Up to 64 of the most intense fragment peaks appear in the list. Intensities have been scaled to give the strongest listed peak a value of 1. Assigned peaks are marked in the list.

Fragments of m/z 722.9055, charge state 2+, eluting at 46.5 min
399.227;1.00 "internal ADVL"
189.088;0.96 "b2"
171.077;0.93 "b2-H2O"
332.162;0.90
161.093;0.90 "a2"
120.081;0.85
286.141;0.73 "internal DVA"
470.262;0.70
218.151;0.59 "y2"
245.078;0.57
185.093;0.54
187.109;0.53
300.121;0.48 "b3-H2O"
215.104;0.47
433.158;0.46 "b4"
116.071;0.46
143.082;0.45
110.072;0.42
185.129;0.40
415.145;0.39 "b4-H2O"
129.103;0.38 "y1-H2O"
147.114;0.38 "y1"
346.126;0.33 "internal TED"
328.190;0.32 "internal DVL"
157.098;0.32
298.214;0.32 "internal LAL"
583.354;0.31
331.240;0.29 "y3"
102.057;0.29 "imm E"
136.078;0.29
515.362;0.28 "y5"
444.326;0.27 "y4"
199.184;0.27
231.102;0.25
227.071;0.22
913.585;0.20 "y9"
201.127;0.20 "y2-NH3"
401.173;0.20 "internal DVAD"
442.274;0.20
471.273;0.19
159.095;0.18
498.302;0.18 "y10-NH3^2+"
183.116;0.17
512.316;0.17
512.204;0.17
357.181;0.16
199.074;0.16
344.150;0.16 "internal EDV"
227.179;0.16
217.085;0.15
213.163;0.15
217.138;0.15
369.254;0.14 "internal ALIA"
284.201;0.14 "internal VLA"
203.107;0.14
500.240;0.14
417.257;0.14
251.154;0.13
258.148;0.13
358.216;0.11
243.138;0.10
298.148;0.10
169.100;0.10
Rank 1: STEDVADVLALIAK
Confidence: 0.99
Mods: none
Molecular formula: C63H109N15O23
Monoisotopic mass: 1443.7821 Da
Precursor error: +9.9 ppm
Intensity explained: 49%
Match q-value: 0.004
Precursor neutral mass: 1443.796 Da

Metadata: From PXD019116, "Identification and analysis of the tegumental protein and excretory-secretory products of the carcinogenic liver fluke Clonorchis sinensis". Species listed for the study: Rattus norvegicus and Clonorchis sinensis. Conditions of this sample: time: adult stage. Protease used: trypsin. Analysis was carried out on LTQ Orbitrap Elite.